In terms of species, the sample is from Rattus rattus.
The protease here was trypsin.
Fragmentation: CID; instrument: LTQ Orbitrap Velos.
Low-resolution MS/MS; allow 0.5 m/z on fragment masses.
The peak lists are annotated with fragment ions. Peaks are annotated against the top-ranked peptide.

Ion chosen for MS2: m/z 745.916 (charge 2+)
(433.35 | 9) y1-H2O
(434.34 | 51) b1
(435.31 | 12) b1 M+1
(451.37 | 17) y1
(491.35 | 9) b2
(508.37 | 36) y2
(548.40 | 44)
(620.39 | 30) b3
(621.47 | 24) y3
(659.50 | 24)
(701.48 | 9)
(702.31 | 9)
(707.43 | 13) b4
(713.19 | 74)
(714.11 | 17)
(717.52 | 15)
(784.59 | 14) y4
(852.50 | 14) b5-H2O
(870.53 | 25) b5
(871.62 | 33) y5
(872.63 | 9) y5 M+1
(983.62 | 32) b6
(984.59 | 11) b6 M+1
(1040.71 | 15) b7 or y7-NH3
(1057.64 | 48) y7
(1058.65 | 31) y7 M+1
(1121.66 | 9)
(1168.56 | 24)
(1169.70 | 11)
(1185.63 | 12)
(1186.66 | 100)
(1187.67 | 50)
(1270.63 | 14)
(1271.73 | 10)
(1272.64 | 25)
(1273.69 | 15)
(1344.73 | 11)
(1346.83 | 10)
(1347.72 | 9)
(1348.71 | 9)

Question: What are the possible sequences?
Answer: [+304.2054]-EGESYIGK[+304.2054]
Confidence in the match: firm